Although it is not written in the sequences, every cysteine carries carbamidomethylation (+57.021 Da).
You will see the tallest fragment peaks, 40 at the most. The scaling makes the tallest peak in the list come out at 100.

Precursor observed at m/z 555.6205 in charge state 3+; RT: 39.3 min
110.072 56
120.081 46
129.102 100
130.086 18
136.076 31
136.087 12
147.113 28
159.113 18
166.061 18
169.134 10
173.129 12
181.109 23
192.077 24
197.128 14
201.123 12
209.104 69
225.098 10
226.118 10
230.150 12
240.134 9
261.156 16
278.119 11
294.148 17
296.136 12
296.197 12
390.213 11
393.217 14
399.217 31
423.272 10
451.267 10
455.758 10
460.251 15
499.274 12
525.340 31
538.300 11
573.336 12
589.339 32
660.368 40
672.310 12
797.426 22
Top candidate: AHSVYNFEKPVVM[Oxidation]K (almost certain, 99%)
Mods: oxidation on M13; Share of listed intensity explained: 63%; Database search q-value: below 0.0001; Organism: Homo sapiens; Order not fixed by the main ion series: A1-H2, V4-N6, F7-K9, P10-V11
Peaks accounted for: y1-H2O = 129.102, b2 = 209.104, imm(H) = 110.072, imm(F) = 120.081, y5 = 589.339, y5-CH4SO = 525.340, imm(Y) = 136.076, y1 = 147.113, a2 = 181.109, y1-NH3 = 130.086, y2 = 294.148, PV internal = 197.128, y3 = 393.217, PVV internal = 296.197, b3 = 296.136, b6 = 672.310, y2-CH4SO = 230.150, PV-CO internal = 169.134, HS internal = 225.098

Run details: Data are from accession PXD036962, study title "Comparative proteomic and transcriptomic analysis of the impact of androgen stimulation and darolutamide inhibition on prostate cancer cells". Origin (species): Homo sapiens. Sample conditions: strain: VCaP; material: prostate cancer cell line. Proteolytic enzyme: trypsin. Fragmentation: HCD; instrument: Q Exactive Plus.